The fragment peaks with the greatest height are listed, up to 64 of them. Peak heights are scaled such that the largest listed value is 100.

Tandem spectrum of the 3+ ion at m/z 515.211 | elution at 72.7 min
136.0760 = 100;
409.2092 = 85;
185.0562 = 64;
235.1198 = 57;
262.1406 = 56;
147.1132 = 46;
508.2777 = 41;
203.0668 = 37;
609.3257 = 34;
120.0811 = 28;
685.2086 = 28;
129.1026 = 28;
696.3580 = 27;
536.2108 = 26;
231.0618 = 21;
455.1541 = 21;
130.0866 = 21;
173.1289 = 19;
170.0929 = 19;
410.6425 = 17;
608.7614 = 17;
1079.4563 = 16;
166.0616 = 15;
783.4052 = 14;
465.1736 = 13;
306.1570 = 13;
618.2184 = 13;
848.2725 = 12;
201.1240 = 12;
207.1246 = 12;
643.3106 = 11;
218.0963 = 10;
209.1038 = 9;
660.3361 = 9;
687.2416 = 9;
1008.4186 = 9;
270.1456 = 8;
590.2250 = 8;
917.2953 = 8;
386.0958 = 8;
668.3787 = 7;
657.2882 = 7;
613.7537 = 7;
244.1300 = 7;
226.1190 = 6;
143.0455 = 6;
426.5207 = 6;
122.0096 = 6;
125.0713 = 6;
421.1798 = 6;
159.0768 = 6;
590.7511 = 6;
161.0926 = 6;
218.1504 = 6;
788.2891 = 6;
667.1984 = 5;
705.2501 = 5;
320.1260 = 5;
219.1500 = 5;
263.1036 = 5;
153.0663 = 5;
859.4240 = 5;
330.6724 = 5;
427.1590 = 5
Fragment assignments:
m/z 147.11: y1 +K
m/z 262.14: y2 +D
m/z 409.21: y3 +F
m/z 508.28: y4 +V
m/z 609.33: y5 +T
m/z 696.36: y6 +S
m/z 859.42: y7 +Y
m/z 1008.42: y8 +C(mmts)
m/z 1079.46: y9 +A
m/z 608.76: y10^2 +H
m/z 657.29: y11^2 +P
m/z 231.06: b2 +DD
m/z 465.17: b4 +PH
m/z 536.21: b5 +A
m/z 685.21: b6 +C(mmts)
m/z 848.27: b7 +Y
m/z 129.10: y1-H2O
m/z 130.09: y1-NH3
m/z 244.13: y2-H2O
m/z 667.20: b6-H2O
m/z 917.30: b8-H2O
m/z 203.07: a2
m/z 173.13: internal TV-CO
m/z 201.12: internal TV
m/z 207.12: internal PH-CO
m/z 209.10: internal HA
m/z 235.12: internal PH
m/z 263.10: internal FD
m/z 306.16: internal PHA
m/z 455.15: internal PHAC(mmts)
m/z 618.22: internal PHAC(mmts)Y
m/z 705.25: internal PHAC(mmts)YS
m/z 120.08: imm. F
m/z 136.08: imm. Y
Candidate: DDPHAC(mmts)YSTVFDK
Match probability: 99%
Monoisotopic mass: 1542.6119 Da | Backbone bonds with an ion: 11 of 12 | Protein: Albumin (ALB, P02769) | Protein positions: 387-399 | Measured neutral mass: 1542.611 Da | Order taken from the database: none

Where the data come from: The sample was prepared from Arabidopsis thaliana. Sample details: strain: Col-0; material: seedlings, 7-day-old; extract: streptavidin pull-down of biotinylated proteins, on-bead trypsin digest. The protease used was trypsin. Spectra were recorded on Orbitrap Exploris 480 using HCD fragmentation.